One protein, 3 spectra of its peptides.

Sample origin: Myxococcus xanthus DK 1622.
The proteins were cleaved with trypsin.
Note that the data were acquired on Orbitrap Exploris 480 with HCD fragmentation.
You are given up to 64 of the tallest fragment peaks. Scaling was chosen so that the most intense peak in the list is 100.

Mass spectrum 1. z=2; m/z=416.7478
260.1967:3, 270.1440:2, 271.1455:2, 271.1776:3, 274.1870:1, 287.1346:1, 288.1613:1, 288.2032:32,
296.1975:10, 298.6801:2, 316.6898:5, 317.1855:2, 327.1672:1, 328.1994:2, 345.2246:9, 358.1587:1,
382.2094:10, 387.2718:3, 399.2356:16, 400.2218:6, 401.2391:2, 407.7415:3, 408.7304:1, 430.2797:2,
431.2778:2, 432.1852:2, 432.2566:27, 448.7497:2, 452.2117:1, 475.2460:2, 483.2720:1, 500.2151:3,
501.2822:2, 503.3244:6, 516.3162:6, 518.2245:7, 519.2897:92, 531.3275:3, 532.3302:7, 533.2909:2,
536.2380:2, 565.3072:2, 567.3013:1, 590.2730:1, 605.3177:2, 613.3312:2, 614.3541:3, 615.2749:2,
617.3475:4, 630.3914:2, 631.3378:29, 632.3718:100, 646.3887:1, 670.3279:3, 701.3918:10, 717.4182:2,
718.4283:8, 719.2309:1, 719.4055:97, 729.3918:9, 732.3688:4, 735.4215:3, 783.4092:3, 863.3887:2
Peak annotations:
mz,ion
271.1776,y2-NH3+
288.2032,y2+
296.1975,b3-H2O+
316.6898,y6++
328.1994,y3-NH3+
345.2246,y3+
401.2391,b4+
407.7415,parent-H2O++
432.2566,y4+
501.2822,y5-H2O+
519.2897,y5+
632.3718,y6+
701.3918,y7-H2O+
719.4055,y7+
Best hit: LSLSSGLR
P(correct): 0.99

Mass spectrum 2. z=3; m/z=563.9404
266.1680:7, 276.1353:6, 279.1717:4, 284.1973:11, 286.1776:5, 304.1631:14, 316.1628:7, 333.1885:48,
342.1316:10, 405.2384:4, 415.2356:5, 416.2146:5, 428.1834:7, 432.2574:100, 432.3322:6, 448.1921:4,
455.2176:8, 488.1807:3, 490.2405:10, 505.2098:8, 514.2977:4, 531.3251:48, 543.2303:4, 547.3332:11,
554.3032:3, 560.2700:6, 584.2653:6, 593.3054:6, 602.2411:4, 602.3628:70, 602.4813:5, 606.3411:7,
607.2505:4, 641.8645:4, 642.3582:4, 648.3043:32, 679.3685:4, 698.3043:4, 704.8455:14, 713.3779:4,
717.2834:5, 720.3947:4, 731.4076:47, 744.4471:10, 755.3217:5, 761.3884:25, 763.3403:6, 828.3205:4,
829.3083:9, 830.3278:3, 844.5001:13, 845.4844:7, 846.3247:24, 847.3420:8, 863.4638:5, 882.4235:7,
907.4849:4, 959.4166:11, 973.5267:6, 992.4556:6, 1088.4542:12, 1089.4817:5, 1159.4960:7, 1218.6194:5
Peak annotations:
mz,ion
266.1680,y5++
276.1353,b3+
316.1628,y3-NH3+
333.1885,y3+
342.1316,int PDE
415.2356,y4-NH3+
432.2574,y4+
455.2176,int PDEL
488.1807,b5-NH3+
505.2098,b5+
514.2977,y5-NH3+
531.3251,y5+
593.3054,y11++
602.3628,y6+
717.2834,b7+
731.4076,y7+
828.3205,b8-H2O+
829.3083,b8-NH3+
844.5001,y8+
846.3247,b8+
959.4166,b9+
973.5267,y9+
1088.4542,b10+
1159.4960,b11+
Best hit: GFADNPDELEAVVTGR
P(correct): 0.99

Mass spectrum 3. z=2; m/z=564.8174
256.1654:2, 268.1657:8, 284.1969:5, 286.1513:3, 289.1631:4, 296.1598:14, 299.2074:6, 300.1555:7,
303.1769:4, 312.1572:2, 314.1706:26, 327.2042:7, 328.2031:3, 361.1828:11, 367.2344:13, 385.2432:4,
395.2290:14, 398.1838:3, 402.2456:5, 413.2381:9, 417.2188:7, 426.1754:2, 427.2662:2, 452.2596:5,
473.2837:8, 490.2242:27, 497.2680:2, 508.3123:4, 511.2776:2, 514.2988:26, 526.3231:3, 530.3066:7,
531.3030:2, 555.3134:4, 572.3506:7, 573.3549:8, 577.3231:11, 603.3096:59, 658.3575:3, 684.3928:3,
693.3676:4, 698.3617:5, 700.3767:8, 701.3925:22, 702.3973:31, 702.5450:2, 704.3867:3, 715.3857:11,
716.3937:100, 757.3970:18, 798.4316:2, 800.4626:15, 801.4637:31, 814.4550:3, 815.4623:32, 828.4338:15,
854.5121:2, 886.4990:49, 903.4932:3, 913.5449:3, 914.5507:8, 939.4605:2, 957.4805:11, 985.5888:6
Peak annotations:
mz,ion
284.1969,int LAV
296.1598,b3-H2O+
314.1706,b3+
361.1828,y3+
385.2432,a4+
395.2290,b4-H2O+
413.2381,b4+
490.2242,y4+
508.3123,b5-H2O+
526.3231,b5+
603.3096,y5+
716.3937,y6+
798.4316,y7-NH3+
815.4623,y7+
886.4990,y8+
Best hit: ELAVLLEEGR
P(correct): 0.99

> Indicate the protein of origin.
Twitching motility protein (MXAN_6705, Q1CXQ1).

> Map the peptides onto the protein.
ELAVLLEEGR (194-203), LSLSSGLR (445-452), GFADNPDELEAVVTGR (528-543).

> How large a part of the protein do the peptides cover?
Coverage by residue: 34 of 574 (6%).